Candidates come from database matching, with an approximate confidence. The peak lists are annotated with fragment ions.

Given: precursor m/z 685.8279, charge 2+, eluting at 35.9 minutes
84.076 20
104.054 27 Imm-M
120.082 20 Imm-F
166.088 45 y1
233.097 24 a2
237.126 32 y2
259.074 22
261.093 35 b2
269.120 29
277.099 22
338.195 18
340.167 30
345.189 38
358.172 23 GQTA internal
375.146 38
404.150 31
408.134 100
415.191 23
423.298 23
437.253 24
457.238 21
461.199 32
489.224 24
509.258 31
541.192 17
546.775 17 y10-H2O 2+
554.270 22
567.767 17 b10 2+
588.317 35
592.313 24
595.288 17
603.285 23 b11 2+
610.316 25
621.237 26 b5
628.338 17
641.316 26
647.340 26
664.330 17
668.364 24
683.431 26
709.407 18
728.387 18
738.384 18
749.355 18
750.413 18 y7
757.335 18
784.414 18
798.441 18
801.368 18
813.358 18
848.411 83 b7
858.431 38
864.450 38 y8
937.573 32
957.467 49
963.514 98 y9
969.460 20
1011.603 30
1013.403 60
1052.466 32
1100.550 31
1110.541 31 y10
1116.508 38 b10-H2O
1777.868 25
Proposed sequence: MEM(ox)VNKVGQTAF
Estimated confidence: 0.95
Modified residues: oxidation on M3 | Mass error: +3.1 ppm | Share of listed intensity explained: 32% | Bond coverage: 7 of 11 | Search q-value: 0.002 | Protein match: Protein phosphatase 1 regulatory subunit 12A (PPP1R12A, O14974) | Protein positions: 258-269 | Organism: Homo sapiens | Measured neutral mass: 1369.641 Da

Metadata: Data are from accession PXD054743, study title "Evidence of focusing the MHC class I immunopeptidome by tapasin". Sample organism: Homo sapiens. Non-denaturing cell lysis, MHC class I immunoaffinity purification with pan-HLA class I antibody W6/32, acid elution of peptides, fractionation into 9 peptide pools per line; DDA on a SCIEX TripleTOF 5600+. The analysis was done without digesting the sample with a protease. What were the spectra measured on? TripleTOF 5600.